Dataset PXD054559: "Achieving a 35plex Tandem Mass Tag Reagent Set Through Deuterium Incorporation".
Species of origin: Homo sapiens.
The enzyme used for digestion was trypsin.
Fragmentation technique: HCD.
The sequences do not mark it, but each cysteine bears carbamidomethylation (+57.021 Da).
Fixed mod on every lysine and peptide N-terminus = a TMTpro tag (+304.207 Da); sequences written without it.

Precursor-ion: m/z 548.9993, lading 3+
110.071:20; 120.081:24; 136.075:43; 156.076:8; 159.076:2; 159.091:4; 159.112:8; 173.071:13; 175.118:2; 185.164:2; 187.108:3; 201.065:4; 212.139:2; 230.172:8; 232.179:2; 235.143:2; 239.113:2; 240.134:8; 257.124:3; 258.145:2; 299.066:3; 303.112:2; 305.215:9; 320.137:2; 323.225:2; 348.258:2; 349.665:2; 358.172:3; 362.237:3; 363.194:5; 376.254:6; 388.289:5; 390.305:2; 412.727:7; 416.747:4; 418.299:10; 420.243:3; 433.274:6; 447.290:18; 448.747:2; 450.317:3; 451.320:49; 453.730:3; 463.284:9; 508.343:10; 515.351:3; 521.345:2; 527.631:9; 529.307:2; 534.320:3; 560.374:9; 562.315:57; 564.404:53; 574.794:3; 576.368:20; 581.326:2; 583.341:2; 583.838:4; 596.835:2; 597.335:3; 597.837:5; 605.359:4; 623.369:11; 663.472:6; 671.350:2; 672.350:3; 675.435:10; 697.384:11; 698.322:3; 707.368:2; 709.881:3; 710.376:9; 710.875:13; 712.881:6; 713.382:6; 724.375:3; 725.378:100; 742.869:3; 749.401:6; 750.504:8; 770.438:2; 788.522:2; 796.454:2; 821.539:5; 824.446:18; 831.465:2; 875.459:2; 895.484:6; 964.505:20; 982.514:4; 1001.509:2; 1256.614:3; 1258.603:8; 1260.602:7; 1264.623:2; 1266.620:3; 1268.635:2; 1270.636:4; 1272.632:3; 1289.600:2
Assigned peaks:
- immonium Y, 136.08
- internal AS, 159.08
- internal SV-CO, 159.11
- internal SV, 187.11
- internal VAS-H2O, 240.13
- internal VAS, 258.15
- tag ion, 305.22
- b1, 362.24
- b2, 433.27
- y1, 451.32
- a3, 534.32
- b3, 562.32
- y2, 564.40
- y3, 663.47
- a4, 697.38
- b4-H2O, 707.37
- b4, 725.38
- y4, 750.50
- a5, 796.45
- y5, 821.54
- b5, 824.45
- b6, 895.48
- b7-H2O, 964.51
- b7, 982.51
Putative peptide: GAEYVASVLK
Reliability: 99%
Formula: C63[13C]14H127N13[15N]4O21
Calculated mass: 1643.9744 Da
Mass error: +1.0 ppm
Matched intensity: 52%
Bonds covered: 9 of 9
From protein: Scinderin (SCIN, Q9Y6U3)
Position in protein: 565-574
Protein's organism: Homo sapiens
Measured neutral mass: 1643.976 Da